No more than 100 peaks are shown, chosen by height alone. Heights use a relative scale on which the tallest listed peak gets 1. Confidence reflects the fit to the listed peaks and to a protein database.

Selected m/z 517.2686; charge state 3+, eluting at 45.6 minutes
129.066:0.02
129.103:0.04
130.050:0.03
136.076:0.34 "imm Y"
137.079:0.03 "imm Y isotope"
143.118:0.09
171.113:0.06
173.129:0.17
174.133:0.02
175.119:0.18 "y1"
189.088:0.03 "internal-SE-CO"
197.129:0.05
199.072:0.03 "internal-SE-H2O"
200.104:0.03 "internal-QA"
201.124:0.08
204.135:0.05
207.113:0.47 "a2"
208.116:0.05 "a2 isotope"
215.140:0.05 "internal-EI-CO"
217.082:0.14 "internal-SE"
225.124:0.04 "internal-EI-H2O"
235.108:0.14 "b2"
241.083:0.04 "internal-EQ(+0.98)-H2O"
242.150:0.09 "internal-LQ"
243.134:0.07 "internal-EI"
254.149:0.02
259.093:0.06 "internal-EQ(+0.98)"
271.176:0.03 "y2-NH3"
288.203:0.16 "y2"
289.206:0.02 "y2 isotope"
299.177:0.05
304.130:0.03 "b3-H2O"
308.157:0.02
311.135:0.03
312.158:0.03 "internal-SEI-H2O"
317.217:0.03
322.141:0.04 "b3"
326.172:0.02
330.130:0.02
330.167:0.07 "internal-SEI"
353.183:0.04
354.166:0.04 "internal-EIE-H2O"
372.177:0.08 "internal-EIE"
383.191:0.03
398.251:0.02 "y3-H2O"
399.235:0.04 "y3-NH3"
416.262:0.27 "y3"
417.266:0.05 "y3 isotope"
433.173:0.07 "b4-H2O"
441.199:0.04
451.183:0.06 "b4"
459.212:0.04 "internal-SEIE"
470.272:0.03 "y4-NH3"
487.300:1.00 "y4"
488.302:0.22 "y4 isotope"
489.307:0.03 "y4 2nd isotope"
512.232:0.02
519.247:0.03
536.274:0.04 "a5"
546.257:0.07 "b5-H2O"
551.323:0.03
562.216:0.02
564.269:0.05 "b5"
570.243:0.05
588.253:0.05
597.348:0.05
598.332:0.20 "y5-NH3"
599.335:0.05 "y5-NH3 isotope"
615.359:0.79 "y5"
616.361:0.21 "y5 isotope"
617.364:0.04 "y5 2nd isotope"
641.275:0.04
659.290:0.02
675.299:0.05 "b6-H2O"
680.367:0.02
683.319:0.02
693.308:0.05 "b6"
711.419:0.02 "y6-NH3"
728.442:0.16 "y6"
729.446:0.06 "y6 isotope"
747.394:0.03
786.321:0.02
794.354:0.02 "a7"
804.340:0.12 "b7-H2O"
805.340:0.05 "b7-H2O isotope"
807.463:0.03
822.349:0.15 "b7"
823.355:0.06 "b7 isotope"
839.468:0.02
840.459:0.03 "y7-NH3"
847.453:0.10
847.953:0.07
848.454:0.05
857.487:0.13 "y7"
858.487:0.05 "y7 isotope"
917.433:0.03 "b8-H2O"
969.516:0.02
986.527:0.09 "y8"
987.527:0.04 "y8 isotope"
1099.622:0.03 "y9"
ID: AYSEIEQ(+0.98)LQAQIR 0.99
Monoisotopic mass: 1548.7784 Da | Error: +3.6 ppm | Matched intensity: 81% | Bonds covered: 11 of 12 | Organism: Homo sapiens

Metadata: Species sampled: Homo sapiens. Cleavage enzyme: trypsin. Precursor fragmentation: HCD.